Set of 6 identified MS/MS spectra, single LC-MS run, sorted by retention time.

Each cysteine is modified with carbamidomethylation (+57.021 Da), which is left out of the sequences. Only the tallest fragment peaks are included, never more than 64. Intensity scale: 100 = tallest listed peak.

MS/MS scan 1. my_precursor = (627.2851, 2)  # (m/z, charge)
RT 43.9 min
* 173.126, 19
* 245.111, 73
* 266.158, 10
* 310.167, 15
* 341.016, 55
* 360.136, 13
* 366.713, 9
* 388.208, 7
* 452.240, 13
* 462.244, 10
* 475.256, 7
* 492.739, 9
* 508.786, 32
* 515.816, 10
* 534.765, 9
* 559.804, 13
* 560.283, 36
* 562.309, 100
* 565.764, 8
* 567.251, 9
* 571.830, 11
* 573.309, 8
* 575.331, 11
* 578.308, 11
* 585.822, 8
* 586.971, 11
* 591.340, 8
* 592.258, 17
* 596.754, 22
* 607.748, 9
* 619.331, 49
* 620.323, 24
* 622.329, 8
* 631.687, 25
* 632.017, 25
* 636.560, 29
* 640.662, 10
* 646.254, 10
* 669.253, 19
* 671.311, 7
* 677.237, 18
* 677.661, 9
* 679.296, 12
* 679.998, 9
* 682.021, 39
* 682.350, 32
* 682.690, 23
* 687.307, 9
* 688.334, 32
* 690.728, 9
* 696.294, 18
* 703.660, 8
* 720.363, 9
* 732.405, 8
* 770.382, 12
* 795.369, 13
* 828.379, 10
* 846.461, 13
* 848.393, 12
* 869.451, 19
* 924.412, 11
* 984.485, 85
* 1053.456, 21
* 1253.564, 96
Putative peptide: SLEEVEDYRN (0.90)
Bond coverage: 5 of 9; Source protein: Predicted small metal-binding protein (CSP5_1598, A0A1N5W2I2); Residues the ladder does not order: S1-L2, D7-N10
Marked peaks:
* 173.126, 19 "a2"
* 245.111, 73 "unassigned"
* 266.158, 10 "unassigned"
* 310.167, 15 "unassigned"
* 341.016, 55 "unassigned"
* 360.136, 13 "unassigned"
* 366.713, 9 "unassigned"
* 388.208, 7 "unassigned"
* 452.240, 13 "unassigned"
* 462.244, 10 "unassigned"
* 475.256, 7 "unassigned"
* 492.739, 9 "unassigned"
* 508.786, 32 "unassigned"
* 515.816, 10 "unassigned"
* 534.765, 9 "unassigned"
* 559.804, 13 "unassigned"
* 560.283, 36 "unassigned"
* 562.309, 100 "unassigned"
* 565.764, 8 "unassigned"
* 567.251, 9 "y4"
* 571.830, 11 "unassigned"
* 573.309, 8 "unassigned"
* 575.331, 11 "unassigned"
* 578.308, 11 "unassigned"
* 585.822, 8 "unassigned"
* 586.971, 11 "unassigned"
* 591.340, 8 "unassigned"
* 592.258, 17 "unassigned"
* 596.754, 22 "unassigned"
* 607.748, 9 "unassigned"
* 619.331, 49 "unassigned"
* 620.323, 24 "unassigned"
* 622.329, 8 "unassigned"
* 631.687, 25 "unassigned"
* 632.017, 25 "unassigned"
* 636.560, 29 "unassigned"
* 640.662, 10 "unassigned"
* 646.254, 10 "unassigned"
* 669.253, 19 "unassigned"
* 671.311, 7 "unassigned"
* 677.237, 18 "unassigned"
* 677.661, 9 "unassigned"
* 679.296, 12 "unassigned"
* 679.998, 9 "unassigned"
* 682.021, 39 "unassigned"
* 682.350, 32 "unassigned"
* 682.690, 23 "unassigned"
* 687.307, 9 "b6"
* 688.334, 32 "unassigned"
* 690.728, 9 "unassigned"
* 696.294, 18 "y5"
* 703.660, 8 "unassigned"
* 720.363, 9 "unassigned"
* 732.405, 8 "unassigned"
* 770.382, 12 "unassigned"
* 795.369, 13 "y6"
* 828.379, 10 "unassigned"
* 846.461, 13 "unassigned"
* 848.393, 12 "unassigned"
* 869.451, 19 "unassigned"
* 924.412, 11 "y7"
* 984.485, 85 "unassigned"
* 1053.456, 21 "y8"
* 1253.564, 96 "prec"

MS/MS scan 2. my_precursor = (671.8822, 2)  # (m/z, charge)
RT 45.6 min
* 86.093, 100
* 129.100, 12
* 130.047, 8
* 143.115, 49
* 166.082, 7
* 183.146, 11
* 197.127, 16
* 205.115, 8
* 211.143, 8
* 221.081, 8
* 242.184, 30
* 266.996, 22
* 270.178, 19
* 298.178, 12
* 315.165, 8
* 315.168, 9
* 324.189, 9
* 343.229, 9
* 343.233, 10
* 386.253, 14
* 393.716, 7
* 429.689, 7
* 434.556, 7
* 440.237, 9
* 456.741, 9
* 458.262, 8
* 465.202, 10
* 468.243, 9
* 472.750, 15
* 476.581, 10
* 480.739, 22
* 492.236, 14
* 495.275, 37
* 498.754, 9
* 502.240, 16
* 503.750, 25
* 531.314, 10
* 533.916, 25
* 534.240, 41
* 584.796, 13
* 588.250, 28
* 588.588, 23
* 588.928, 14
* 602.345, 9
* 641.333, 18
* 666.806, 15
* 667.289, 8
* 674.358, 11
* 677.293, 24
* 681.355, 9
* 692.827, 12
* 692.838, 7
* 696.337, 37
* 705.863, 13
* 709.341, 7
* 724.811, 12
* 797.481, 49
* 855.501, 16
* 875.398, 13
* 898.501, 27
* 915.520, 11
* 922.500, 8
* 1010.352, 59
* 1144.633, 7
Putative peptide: AKDILEAASTPVK (0.90)
Bond coverage: 5 of 12; Residues the ladder does not order: A1-D3, L5-A7, S9-T10, P11-K13
Marked peaks:
* 86.093, 100 "unassigned"
* 129.100, 12 "unassigned"
* 130.047, 8 "unassigned"
* 143.115, 49 "unassigned"
* 166.082, 7 "unassigned"
* 183.146, 11 "unassigned"
* 197.127, 16 "unassigned"
* 205.115, 8 "unassigned"
* 211.143, 8 "unassigned"
* 221.081, 8 "unassigned"
* 242.184, 30 "unassigned"
* 266.996, 22 "unassigned"
* 270.178, 19 "unassigned"
* 298.178, 12 "unassigned"
* 315.165, 8 "b3"
* 315.168, 9 "unassigned"
* 324.189, 9 "unassigned"
* 343.229, 9 "unassigned"
* 343.233, 10 "y3"
* 386.253, 14 "unassigned"
* 393.716, 7 "unassigned"
* 429.689, 7 "unassigned"
* 434.556, 7 "unassigned"
* 440.237, 9 "unassigned"
* 456.741, 9 "unassigned"
* 458.262, 8 "y9++"
* 465.202, 10 "unassigned"
* 468.243, 9 "unassigned"
* 472.750, 15 "unassigned"
* 476.581, 10 "unassigned"
* 480.739, 22 "unassigned"
* 492.236, 14 "unassigned"
* 495.275, 37 "unassigned"
* 498.754, 9 "unassigned"
* 502.240, 16 "unassigned"
* 503.750, 25 "unassigned"
* 531.314, 10 "y5"
* 533.916, 25 "unassigned"
* 534.240, 41 "unassigned"
* 584.796, 13 "unassigned"
* 588.250, 28 "unassigned"
* 588.588, 23 "unassigned"
* 588.928, 14 "unassigned"
* 602.345, 9 "y6"
* 641.333, 18 "unassigned"
* 666.806, 15 "unassigned"
* 667.289, 8 "unassigned"
* 674.358, 11 "unassigned"
* 677.293, 24 "unassigned"
* 681.355, 9 "unassigned"
* 692.827, 12 "unassigned"
* 692.838, 7 "unassigned"
* 696.337, 37 "unassigned"
* 705.863, 13 "unassigned"
* 709.341, 7 "unassigned"
* 724.811, 12 "unassigned"
* 797.481, 49 "unassigned"
* 855.501, 16 "unassigned"
* 875.398, 13 "unassigned"
* 898.501, 27 "y9-NH3"
* 915.520, 11 "y9"
* 922.500, 8 "unassigned"
* 1010.352, 59 "unassigned"
* 1144.633, 7 "unassigned"

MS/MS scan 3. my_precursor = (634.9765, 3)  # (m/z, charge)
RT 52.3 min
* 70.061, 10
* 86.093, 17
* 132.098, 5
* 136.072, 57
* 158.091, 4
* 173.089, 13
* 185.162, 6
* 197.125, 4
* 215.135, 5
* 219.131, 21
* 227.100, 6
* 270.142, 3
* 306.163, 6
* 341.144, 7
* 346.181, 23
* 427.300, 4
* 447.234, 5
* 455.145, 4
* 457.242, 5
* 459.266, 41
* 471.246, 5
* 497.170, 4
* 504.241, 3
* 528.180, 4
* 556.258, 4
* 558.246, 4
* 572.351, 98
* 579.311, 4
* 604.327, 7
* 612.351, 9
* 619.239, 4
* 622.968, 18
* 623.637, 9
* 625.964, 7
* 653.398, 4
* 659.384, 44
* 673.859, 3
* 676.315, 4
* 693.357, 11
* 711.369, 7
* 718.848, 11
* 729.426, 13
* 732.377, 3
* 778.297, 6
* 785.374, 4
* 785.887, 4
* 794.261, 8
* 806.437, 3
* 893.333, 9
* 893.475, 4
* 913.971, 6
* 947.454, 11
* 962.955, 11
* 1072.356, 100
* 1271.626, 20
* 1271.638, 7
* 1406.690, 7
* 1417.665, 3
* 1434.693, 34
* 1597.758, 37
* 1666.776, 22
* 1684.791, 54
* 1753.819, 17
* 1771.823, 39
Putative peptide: KGLKPEPYNEDYYSSL (0.90)
Bond coverage: 7 of 15; Source protein: Elongation factor 2 (fusA, A0A1N5VJN9); Residues the ladder does not order: K1-K4, P5-E6, P7-D11
Marked peaks:
* 70.061, 10 "unassigned"
* 86.093, 17 "unassigned"
* 132.098, 5 "unassigned"
* 136.072, 57 "unassigned"
* 158.091, 4 "unassigned"
* 173.089, 13 "unassigned"
* 185.162, 6 "unassigned"
* 197.125, 4 "unassigned"
* 215.135, 5 "unassigned"
* 219.131, 21 "y2"
* 227.100, 6 "unassigned"
* 270.142, 3 "unassigned"
* 306.163, 6 "y3"
* 341.144, 7 "unassigned"
* 346.181, 23 "unassigned"
* 427.300, 4 "b4"
* 447.234, 5 "unassigned"
* 455.145, 4 "unassigned"
* 457.242, 5 "unassigned"
* 459.266, 41 "unassigned"
* 471.246, 5 "unassigned"
* 497.170, 4 "unassigned"
* 504.241, 3 "unassigned"
* 528.180, 4 "unassigned"
* 556.258, 4 "unassigned"
* 558.246, 4 "unassigned"
* 572.351, 98 "unassigned"
* 579.311, 4 "unassigned"
* 604.327, 7 "unassigned"
* 612.351, 9 "unassigned"
* 619.239, 4 "int. PYNED"
* 622.968, 18 "unassigned"
* 623.637, 9 "unassigned"
* 625.964, 7 "unassigned"
* 653.398, 4 "b6"
* 659.384, 44 "unassigned"
* 673.859, 3 "unassigned"
* 676.315, 4 "unassigned"
* 693.357, 11 "unassigned"
* 711.369, 7 "unassigned"
* 718.848, 11 "unassigned"
* 729.426, 13 "unassigned"
* 732.377, 3 "unassigned"
* 778.297, 6 "unassigned"
* 785.374, 4 "unassigned"
* 785.887, 4 "unassigned"
* 794.261, 8 "unassigned"
* 806.437, 3 "unassigned"
* 893.333, 9 "unassigned"
* 893.475, 4 "unassigned"
* 913.971, 6 "unassigned"
* 947.454, 11 "unassigned"
* 962.955, 11 "unassigned"
* 1072.356, 100 "unassigned"
* 1271.626, 20 "b11"
* 1271.638, 7 "unassigned"
* 1406.690, 7 "a12"
* 1417.665, 3 "b12-NH3"
* 1434.693, 34 "b12"
* 1597.758, 37 "b13"
* 1666.776, 22 "b14-H2O"
* 1684.791, 54 "b14"
* 1753.819, 17 "b15-H2O"
* 1771.823, 39 "b15"

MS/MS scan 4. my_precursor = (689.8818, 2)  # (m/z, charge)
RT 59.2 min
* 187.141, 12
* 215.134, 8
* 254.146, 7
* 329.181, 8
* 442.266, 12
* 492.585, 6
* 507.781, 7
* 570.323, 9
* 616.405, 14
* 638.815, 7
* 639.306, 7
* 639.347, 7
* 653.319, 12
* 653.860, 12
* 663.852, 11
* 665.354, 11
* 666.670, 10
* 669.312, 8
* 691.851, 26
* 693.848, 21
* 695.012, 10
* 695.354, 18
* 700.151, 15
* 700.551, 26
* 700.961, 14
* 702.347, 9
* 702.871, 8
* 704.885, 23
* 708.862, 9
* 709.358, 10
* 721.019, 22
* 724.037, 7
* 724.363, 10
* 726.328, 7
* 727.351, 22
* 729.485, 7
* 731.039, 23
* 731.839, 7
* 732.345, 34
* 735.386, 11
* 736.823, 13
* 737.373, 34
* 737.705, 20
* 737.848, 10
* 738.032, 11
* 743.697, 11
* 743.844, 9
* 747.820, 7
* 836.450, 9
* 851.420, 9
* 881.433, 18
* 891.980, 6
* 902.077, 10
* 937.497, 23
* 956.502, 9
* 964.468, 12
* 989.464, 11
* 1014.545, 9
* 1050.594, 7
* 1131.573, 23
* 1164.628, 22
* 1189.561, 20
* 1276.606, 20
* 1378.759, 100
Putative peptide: TINLTVAAAYVDK (0.90)
Bond coverage: 6 of 12; Source protein: S-adenosylmethionine synthetase (CPM_0006, A0A1N5RYP3); Residues the ladder does not order: A7-K13
Marked peaks:
* 187.141, 12 "a2"
* 215.134, 8 "unassigned"
* 254.146, 7 "unassigned"
* 329.181, 8 "b3"
* 442.266, 12 "b4"
* 492.585, 6 "unassigned"
* 507.781, 7 "unassigned"
* 570.323, 9 "unassigned"
* 616.405, 14 "unassigned"
* 638.815, 7 "unassigned"
* 639.306, 7 "unassigned"
* 639.347, 7 "y12++"
* 653.319, 12 "unassigned"
* 653.860, 12 "unassigned"
* 663.852, 11 "unassigned"
* 665.354, 11 "unassigned"
* 666.670, 10 "unassigned"
* 669.312, 8 "unassigned"
* 691.851, 26 "unassigned"
* 693.848, 21 "unassigned"
* 695.012, 10 "unassigned"
* 695.354, 18 "unassigned"
* 700.151, 15 "unassigned"
* 700.551, 26 "unassigned"
* 700.961, 14 "unassigned"
* 702.347, 9 "unassigned"
* 702.871, 8 "unassigned"
* 704.885, 23 "unassigned"
* 708.862, 9 "unassigned"
* 709.358, 10 "unassigned"
* 721.019, 22 "unassigned"
* 724.037, 7 "unassigned"
* 724.363, 10 "unassigned"
* 726.328, 7 "unassigned"
* 727.351, 22 "unassigned"
* 729.485, 7 "unassigned"
* 731.039, 23 "unassigned"
* 731.839, 7 "unassigned"
* 732.345, 34 "unassigned"
* 735.386, 11 "unassigned"
* 736.823, 13 "unassigned"
* 737.373, 34 "y7"
* 737.705, 20 "unassigned"
* 737.848, 10 "unassigned"
* 738.032, 11 "unassigned"
* 743.697, 11 "unassigned"
* 743.844, 9 "unassigned"
* 747.820, 7 "unassigned"
* 836.450, 9 "y8"
* 851.420, 9 "unassigned"
* 881.433, 18 "unassigned"
* 891.980, 6 "unassigned"
* 902.077, 10 "unassigned"
* 937.497, 23 "y9"
* 956.502, 9 "unassigned"
* 964.468, 12 "unassigned"
* 989.464, 11 "unassigned"
* 1014.545, 9 "unassigned"
* 1050.594, 7 "y10"
* 1131.573, 23 "unassigned"
* 1164.628, 22 "y11"
* 1189.561, 20 "unassigned"
* 1276.606, 20 "unassigned"
* 1378.759, 100 "prec"

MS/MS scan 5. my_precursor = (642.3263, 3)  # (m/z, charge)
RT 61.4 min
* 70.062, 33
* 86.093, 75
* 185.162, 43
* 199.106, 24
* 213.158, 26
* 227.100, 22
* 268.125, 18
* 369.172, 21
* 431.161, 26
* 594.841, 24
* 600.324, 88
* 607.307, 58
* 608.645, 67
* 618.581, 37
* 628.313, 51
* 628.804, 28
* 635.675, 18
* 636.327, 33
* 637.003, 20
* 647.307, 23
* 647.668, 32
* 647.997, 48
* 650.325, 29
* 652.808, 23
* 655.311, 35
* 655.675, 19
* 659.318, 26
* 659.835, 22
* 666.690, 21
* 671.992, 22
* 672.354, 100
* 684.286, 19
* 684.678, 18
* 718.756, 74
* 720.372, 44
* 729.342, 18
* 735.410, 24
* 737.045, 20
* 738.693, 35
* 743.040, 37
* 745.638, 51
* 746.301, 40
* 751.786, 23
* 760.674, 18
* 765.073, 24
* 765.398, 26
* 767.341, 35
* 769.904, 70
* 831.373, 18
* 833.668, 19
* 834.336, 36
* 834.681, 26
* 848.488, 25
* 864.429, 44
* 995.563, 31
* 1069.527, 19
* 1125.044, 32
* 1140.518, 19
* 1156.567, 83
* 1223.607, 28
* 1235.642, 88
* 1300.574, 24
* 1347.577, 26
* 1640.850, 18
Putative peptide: TPSTPSMDIFLKPEYAK (0.90)
Bond coverage: 7 of 16; Source protein: DNA-directed RNA polymerase subunit Rpo1C (rpo1C, A0A1R4A8L7); Residues the ladder does not order: S3-T4, P5-I9, P13-K17
Marked peaks:
* 70.062, 33 "unassigned"
* 86.093, 75 "unassigned"
* 185.162, 43 "unassigned"
* 199.106, 24 "b2"
* 213.158, 26 "unassigned"
* 227.100, 22 "unassigned"
* 268.125, 18 "b3-H2O"
* 369.172, 21 "b4-H2O"
* 431.161, 26 "unassigned"
* 594.841, 24 "unassigned"
* 600.324, 88 "unassigned"
* 607.307, 58 "y5"
* 608.645, 67 "y16+++"
* 618.581, 37 "unassigned"
* 628.313, 51 "unassigned"
* 628.804, 28 "unassigned"
* 635.675, 18 "unassigned"
* 636.327, 33 "prec-H2O+++"
* 637.003, 20 "unassigned"
* 647.307, 23 "unassigned"
* 647.668, 32 "unassigned"
* 647.997, 48 "unassigned"
* 650.325, 29 "unassigned"
* 652.808, 23 "unassigned"
* 655.311, 35 "unassigned"
* 655.675, 19 "unassigned"
* 659.318, 26 "unassigned"
* 659.835, 22 "b12++"
* 666.690, 21 "unassigned"
* 671.992, 22 "unassigned"
* 672.354, 100 "unassigned"
* 684.286, 19 "unassigned"
* 684.678, 18 "unassigned"
* 718.756, 74 "unassigned"
* 720.372, 44 "unassigned"
* 729.342, 18 "unassigned"
* 735.410, 24 "y6"
* 737.045, 20 "unassigned"
* 738.693, 35 "unassigned"
* 743.040, 37 "unassigned"
* 745.638, 51 "unassigned"
* 746.301, 40 "unassigned"
* 751.786, 23 "unassigned"
* 760.674, 18 "unassigned"
* 765.073, 24 "unassigned"
* 765.398, 26 "unassigned"
* 767.341, 35 "unassigned"
* 769.904, 70 "y13++"
* 831.373, 18 "unassigned"
* 833.668, 19 "unassigned"
* 834.336, 36 "unassigned"
* 834.681, 26 "unassigned"
* 848.488, 25 "y7"
* 864.429, 44 "unassigned"
* 995.563, 31 "y8"
* 1069.527, 19 "unassigned"
* 1125.044, 32 "unassigned"
* 1140.518, 19 "unassigned"
* 1156.567, 83 "unassigned"
* 1223.607, 28 "unassigned"
* 1235.642, 88 "unassigned"
* 1300.574, 24 "unassigned"
* 1347.577, 26 "unassigned"
* 1640.850, 18 "unassigned"

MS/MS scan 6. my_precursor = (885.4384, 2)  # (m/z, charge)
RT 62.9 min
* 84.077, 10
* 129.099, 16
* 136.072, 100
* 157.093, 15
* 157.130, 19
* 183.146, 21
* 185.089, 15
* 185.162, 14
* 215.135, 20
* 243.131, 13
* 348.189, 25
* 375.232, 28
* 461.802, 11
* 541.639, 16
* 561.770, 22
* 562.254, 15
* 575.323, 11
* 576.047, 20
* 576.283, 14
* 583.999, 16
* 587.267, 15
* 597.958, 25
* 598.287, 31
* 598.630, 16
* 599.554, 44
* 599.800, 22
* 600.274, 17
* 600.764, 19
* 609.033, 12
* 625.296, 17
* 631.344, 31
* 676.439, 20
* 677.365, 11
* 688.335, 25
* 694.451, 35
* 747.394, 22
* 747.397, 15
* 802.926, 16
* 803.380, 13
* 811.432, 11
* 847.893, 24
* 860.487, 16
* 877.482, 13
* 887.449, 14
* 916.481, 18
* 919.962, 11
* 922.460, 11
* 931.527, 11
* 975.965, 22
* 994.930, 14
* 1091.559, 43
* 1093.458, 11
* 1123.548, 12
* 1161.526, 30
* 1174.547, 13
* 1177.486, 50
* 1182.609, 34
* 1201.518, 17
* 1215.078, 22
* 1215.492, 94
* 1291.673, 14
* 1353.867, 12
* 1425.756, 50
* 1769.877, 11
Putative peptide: VSYETVCALSDAVSIR (0.90)
Bond coverage: 6 of 15; Residues the ladder does not order: V1-E4, T5-V6, S10-V13, S14-R16
Marked peaks:
* 84.077, 10 "unassigned"
* 129.099, 16 "unassigned"
* 136.072, 100 "unassigned"
* 157.093, 15 "unassigned"
* 157.130, 19 "unassigned"
* 183.146, 21 "unassigned"
* 185.089, 15 "unassigned"
* 185.162, 14 "unassigned"
* 215.135, 20 "unassigned"
* 243.131, 13 "unassigned"
* 348.189, 25 "unassigned"
* 375.232, 28 "y3"
* 461.802, 11 "unassigned"
* 541.639, 16 "unassigned"
* 561.770, 22 "unassigned"
* 562.254, 15 "b5-H2O"
* 575.323, 11 "unassigned"
* 576.047, 20 "unassigned"
* 576.283, 14 "unassigned"
* 583.999, 16 "unassigned"
* 587.267, 15 "unassigned"
* 597.958, 25 "unassigned"
* 598.287, 31 "unassigned"
* 598.630, 16 "unassigned"
* 599.554, 44 "unassigned"
* 599.800, 22 "unassigned"
* 600.274, 17 "unassigned"
* 600.764, 19 "unassigned"
* 609.033, 12 "unassigned"
* 625.296, 17 "unassigned"
* 631.344, 31 "unassigned"
* 676.439, 20 "unassigned"
* 677.365, 11 "unassigned"
* 688.335, 25 "unassigned"
* 694.451, 35 "unassigned"
* 747.394, 22 "unassigned"
* 747.397, 15 "y7"
* 802.926, 16 "unassigned"
* 803.380, 13 "unassigned"
* 811.432, 11 "unassigned"
* 847.893, 24 "unassigned"
* 860.487, 16 "y8"
* 877.482, 13 "unassigned"
* 887.449, 14 "unassigned"
* 916.481, 18 "unassigned"
* 919.962, 11 "unassigned"
* 922.460, 11 "unassigned"
* 931.527, 11 "y9"
* 975.965, 22 "unassigned"
* 994.930, 14 "unassigned"
* 1091.559, 43 "y10"
* 1093.458, 11 "unassigned"
* 1123.548, 12 "unassigned"
* 1161.526, 30 "unassigned"
* 1174.547, 13 "unassigned"
* 1177.486, 50 "unassigned"
* 1182.609, 34 "unassigned"
* 1201.518, 17 "unassigned"
* 1215.078, 22 "unassigned"
* 1215.492, 94 "unassigned"
* 1291.673, 14 "y12"
* 1353.867, 12 "unassigned"
* 1425.756, 50 "unassigned"
* 1769.877, 11 "prec"

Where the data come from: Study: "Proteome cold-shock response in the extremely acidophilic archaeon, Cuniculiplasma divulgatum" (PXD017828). The specimen is from Cuniculiplasma divulgatum. Cells bead-beaten in ammonium bicarbonate with protease inhibitors; RapiGest denaturation, DTT/iodoacetamide, overnight trypsin digestion; glycophosphorylase B standard spiked; nanoACQUITY UPLC with SYNAPT G2-Si label-free quantification. Conditions of this sample: strain: S5 (JCM 30642T); material: cells; medium: modified DSMZ medium 88. Proteins were cut into peptides with trypsin.